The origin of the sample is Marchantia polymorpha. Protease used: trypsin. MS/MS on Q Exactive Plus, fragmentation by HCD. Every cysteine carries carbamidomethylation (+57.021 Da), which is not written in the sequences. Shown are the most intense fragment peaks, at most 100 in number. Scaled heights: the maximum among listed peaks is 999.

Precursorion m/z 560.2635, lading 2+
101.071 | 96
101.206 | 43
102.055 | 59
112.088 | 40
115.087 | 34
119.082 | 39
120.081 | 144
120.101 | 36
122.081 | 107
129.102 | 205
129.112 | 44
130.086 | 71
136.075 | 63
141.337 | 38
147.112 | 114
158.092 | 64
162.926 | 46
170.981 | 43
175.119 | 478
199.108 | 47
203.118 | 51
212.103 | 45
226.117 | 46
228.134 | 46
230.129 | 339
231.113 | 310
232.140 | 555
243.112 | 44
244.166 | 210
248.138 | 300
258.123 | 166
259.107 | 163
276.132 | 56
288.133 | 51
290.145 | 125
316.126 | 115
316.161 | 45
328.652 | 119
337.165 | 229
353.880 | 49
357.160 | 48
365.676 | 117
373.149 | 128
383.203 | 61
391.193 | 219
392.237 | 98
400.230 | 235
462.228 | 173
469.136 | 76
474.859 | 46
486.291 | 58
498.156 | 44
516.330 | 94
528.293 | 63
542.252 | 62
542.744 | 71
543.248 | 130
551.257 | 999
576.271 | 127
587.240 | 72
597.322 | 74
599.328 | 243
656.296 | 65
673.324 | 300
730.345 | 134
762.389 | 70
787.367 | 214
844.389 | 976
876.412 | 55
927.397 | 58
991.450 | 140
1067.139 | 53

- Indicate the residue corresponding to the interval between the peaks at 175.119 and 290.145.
  The gap comes to 115.026. The residue that fits is aspartate (D), residue mass 115.027.

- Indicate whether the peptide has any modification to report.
  No, none.

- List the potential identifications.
  QFGGGPNATDR
Conf.: 99%

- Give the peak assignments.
  precursor-18^2+ at 551.257, y9 at 844.389, y1 at 175.119, a2 at 248.138, y6 at 673.324, y6^2+ at 337.165, y3 at 391.193, y8 at 787.367, y4 at 462.228, b2-18 at 258.123, b2-17 at 259.107, F immonium at 120.081, y10 at 991.450, y7 at 730.345, b4-17 at 373.149, y5 at 576.271, y2 at 290.145, y6-17^2+ at 328.652, y7^2+ at 365.676, b3-17 at 316.126, a1 at 101.071, y6-17 at 656.296, y1-17 at 158.092, b10-18 at 927.397, b2 at 276.132, y7-17^2+ at 357.160, int. PN at 212.103, R immonium at 129.112, R-17 immonium at 112.088

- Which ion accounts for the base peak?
  mz=551.257; ion=precursor-18^2+; description=the whole peptide after loss of water

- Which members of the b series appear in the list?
  b2.

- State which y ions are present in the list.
  y1, y2, y3, y4, y5, y6, y7, y8, y9 and y10.

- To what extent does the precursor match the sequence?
  Using the theoretical m/z of 560.2625, one obtains an error of +1.8 ppm.